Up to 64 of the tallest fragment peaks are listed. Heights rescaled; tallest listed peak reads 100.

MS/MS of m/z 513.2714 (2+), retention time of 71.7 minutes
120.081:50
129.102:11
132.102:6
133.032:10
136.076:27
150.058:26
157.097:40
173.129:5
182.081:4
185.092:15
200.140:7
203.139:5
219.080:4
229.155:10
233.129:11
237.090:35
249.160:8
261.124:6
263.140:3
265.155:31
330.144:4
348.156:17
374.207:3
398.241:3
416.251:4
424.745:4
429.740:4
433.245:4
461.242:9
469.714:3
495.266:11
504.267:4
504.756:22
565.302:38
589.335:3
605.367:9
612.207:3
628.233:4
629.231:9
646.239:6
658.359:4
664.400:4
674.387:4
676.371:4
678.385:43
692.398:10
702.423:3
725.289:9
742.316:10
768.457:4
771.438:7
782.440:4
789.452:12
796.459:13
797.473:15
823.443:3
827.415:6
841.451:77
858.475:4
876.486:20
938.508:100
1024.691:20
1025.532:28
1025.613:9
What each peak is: 150.058 (y1 +M); 237.090 (y2 +S); 565.302 (y5 +KSL); 678.385 (y6 +L); 841.451 (y7 +Y); 938.508 (y8 +P); 185.092 (b2 +SP); 348.156 (b3 +Y); 461.242 (b4 +L); 589.335 (b5 +K); 676.371 (b6 +S); 789.452 (b7 +L); 876.486 (b8 +S); 219.080 (y2-H2O); 823.443 (y7-H2O); 330.144 (b3-H2O); 658.359 (b6-H2O); 771.438 (b7-H2O); 858.475 (b8-H2O); 429.740 (b8-H2O²⁺); 157.097 (a2); 433.245 (a4); 504.267 (parent-H2O²⁺); 504.756 (parent-NH3²⁺); 1025.532 (parent); 233.129 (internal PY-CO); 261.124 (internal PY); 374.207 (internal PYL); 416.251 (internal KSLS); 702.423 (internal PYLKSL); 136.076 (imm Y)
Best hit: SPYLKSLSM
How sure: confident
Next best: -
Modified residues: none
Chemical formula: C46H76N10O14S
Theoretical neutral mass: 1024.5263 Da
Precursor mass error: +1.9 ppm
Taxon: Homo sapiens
Precursor neutral mass: 1024.528 Da
Order taken from the database: none

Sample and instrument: This one is from Homo sapiens. Experimental condition: material: primary tumor tissue (colon); clinical group: colorectal adenocarcinoma; extract: HLA class I peptides (W6/32 immunoprecipitation). Digestion protocol: none (no protease). The instrument in this experiment was Orbitrap Ascend.